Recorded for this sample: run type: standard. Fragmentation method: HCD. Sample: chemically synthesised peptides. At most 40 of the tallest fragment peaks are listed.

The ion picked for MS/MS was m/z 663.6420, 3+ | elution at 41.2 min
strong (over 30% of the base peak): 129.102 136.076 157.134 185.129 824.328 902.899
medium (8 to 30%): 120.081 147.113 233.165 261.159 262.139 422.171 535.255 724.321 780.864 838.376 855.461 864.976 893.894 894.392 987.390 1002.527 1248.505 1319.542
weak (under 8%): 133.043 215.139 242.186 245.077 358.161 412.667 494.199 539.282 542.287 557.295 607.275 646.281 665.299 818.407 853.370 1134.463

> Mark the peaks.
147.113 [y(1)]; 262.139 [y(2)]; 422.171 [y(3)]; 535.255 [y(4)]; 824.328 [y(6)]; 412.667 [y(6)(2+)]; 987.390 [y(7)]; 494.199 [y(7)(2+)]; 1134.463 [y(8)]; 1248.505 [y(9)]; 1319.542 [y(10)]; 724.321 [y(11)(2+)]; 780.864 [y(12)(2+)]; 838.376 [y(13)(2+)]; 902.899 [y(14)(2+)]; 185.129 [b(2)]; 542.287 [b(5)]; 855.461 [b(8)]; 1002.527 [b(9)]; 129.102 [y(1)-H2O]; 646.281 [y(5)-H2O]; 893.894 [y(14)-H2O(2+)]; 894.392 [y(14)-NH3(2+)]; 157.134 [a(2)]; 242.186 [LK internal]; 245.077 [ED internal]; 358.161 [LED internal]; 120.081 [imm(F)]; 133.043 [imm(C(cam))]; 136.076 [imm(Y)]

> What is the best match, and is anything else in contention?
ALEDLKANFYC[Carbamidomethyl]ELC[Carbamidomethyl]DK
Assignment confidence: confident
Runners-up: none in contention

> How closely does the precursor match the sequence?
Calculation gives m/z 663.6413, hence an error of +1.1 ppm.

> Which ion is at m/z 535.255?
Identity of m/z 535.255: y(4) - the last 4 residues (LCDK), charge 1+.